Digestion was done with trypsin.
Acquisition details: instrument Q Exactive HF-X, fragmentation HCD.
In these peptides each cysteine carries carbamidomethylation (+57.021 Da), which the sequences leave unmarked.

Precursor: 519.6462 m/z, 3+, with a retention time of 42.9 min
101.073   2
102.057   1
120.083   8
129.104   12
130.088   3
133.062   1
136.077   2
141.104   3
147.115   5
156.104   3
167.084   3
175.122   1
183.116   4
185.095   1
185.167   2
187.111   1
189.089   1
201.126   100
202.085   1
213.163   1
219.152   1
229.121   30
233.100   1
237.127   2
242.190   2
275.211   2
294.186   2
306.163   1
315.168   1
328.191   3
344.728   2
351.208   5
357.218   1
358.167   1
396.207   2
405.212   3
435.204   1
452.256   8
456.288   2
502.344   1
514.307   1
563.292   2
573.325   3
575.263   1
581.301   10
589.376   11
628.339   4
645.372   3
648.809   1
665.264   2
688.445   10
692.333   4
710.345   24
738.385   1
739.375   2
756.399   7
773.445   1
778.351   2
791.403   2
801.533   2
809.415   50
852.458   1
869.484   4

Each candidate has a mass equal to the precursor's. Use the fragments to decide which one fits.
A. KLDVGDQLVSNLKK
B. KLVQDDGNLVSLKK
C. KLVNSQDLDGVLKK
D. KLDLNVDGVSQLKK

It is A, KLDVGDQLVSNLKK. Matched b and y ions by option: 12 for A, 5 for B, 3 for C and 4 for D.

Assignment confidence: 99%
Ions assigned: 101.073 (imm. Q); 129.104 (y1-H2O); 130.088 (y1-NH3); 147.115 (y1); 242.190 (b2); 275.211 (y2); 306.163 (b6-NH3^2); 344.728 (y6^2); 357.218 (b3); 456.288 (b4); 502.344 (y4); 589.376 (y5); 628.339 (b6); 688.445 (y6); 738.385 (b7-H2O); 739.375 (b7-NH3); 756.399 (b7); 801.533 (y7); 852.458 (b8-NH3); 869.484 (b8)
Likely interfering peptide: DIVEETGFK (2+), giving 229.121 (b2); 294.186 (y2); 328.191 (b3); 351.208 (y3); 452.256 (y4); 581.301 (y5); 710.345 (y6); 809.415 (y7)